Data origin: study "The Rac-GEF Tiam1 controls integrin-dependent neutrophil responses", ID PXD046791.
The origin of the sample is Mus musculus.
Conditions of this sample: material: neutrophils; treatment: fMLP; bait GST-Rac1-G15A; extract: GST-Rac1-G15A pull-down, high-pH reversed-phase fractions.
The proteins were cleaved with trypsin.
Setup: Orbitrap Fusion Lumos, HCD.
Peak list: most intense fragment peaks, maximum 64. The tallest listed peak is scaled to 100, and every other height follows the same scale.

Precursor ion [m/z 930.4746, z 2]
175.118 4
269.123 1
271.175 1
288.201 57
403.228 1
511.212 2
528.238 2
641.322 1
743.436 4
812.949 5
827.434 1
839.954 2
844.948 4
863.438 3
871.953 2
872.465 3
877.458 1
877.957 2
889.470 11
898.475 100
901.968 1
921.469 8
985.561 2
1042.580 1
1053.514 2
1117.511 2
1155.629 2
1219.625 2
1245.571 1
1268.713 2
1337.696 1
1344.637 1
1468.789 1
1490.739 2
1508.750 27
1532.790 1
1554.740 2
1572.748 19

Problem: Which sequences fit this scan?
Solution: [+42.0106]-ERAEISM[+15.9949]LEGAVLDIR [very likely]

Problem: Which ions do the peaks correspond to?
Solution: 175.118 is y_1 | 271.175 is y_2-NH3 | 288.201 is y_2 | 403.228 is y_3 | 511.212 is b_4-NH3 | 528.238 is b_4 | 641.322 is b_5 | 743.436 is y_7 | 812.949 is y_15-CH4SO^2 | 844.948 is y_15^2 | 898.475 is parent-CH4SO^2 | 921.469 is parent-H2O^2 | 985.561 is y_9 | 1053.514 is b_9-CH4SO | 1117.511 is b_9 | 1155.629 is y_11-CH4SO | 1219.625 is y_11 | 1245.571 is b_11 | 1268.713 is y_12-CH4SO | 1344.637 is b_12 | 1468.789 is y_14-CH4SO | 1508.750 is b_14-CH4SO | 1532.790 is y_14 | 1554.740 is b_14-H2O | 1572.748 is b_14